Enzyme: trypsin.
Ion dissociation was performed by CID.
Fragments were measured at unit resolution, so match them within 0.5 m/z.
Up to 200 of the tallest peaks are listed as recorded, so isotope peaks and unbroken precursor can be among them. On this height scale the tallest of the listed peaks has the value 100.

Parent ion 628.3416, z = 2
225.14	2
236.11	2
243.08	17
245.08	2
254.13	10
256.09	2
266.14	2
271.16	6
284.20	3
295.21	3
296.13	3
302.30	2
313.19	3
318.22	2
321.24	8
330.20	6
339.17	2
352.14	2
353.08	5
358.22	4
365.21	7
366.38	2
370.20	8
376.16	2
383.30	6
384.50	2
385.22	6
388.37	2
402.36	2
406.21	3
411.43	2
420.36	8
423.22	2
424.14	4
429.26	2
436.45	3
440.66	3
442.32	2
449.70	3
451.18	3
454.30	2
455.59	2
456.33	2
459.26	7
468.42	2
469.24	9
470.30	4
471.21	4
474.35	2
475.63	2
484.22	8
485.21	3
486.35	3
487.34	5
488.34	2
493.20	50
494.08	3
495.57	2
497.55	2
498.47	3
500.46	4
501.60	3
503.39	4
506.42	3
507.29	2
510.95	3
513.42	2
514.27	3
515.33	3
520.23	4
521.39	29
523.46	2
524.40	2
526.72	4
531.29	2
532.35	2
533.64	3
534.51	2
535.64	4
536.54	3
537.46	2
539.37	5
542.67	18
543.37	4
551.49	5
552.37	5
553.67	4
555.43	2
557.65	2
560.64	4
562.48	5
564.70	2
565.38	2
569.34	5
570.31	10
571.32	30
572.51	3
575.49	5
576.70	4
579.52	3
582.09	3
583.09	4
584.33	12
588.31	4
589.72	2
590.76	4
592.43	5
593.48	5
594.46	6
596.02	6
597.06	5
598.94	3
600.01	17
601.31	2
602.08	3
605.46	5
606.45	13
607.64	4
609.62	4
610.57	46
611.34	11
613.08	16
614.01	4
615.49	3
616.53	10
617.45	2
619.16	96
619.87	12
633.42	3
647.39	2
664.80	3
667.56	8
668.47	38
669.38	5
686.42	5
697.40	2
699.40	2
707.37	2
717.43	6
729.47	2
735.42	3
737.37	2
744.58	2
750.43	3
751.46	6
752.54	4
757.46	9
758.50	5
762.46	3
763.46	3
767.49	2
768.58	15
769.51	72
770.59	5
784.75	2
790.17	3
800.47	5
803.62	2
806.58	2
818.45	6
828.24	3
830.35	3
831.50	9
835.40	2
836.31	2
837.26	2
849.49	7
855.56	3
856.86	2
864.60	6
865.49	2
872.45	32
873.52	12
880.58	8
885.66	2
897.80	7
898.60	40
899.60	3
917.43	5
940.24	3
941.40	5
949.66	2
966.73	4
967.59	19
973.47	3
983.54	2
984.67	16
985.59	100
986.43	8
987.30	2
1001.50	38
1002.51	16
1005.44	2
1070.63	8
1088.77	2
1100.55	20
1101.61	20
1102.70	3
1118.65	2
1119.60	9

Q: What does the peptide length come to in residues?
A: Its length is 12 residues.

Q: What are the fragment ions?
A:
321.24,y2
420.36,y3
521.39,y4
668.47,y5
769.51,y6
898.60,y7
985.59,y8
493.20,y8++
600.01,y11++
271.16,b4
358.22,b5
487.34,b6
588.31,b7
735.42,b8
1101.61,b11
751.46,y6-H2O
880.58,y7-H2O
967.59,y8-H2O
254.13,b4-NH3
469.24,b6-H2O
570.31,b7-H2O
818.45,b9-H2O
917.43,b10-H2O
330.20,a5
571.32,y10++ or b7-NH3
619.16,precursor-H2O++
470.30,b6-H2O M+1
669.38,y5 M+1
770.59,y6 M+1
899.60,y7 M+1
986.43,y8 M+1
1102.70,b11 M+1

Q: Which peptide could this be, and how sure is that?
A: GGGVSETFTVR[Label:13C(6)15N(4)]K[Label:13C(6)15N(2)]
Confidence in the match: very high

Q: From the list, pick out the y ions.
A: y2, y3, y4, y5, y6, y7, y8 and y11.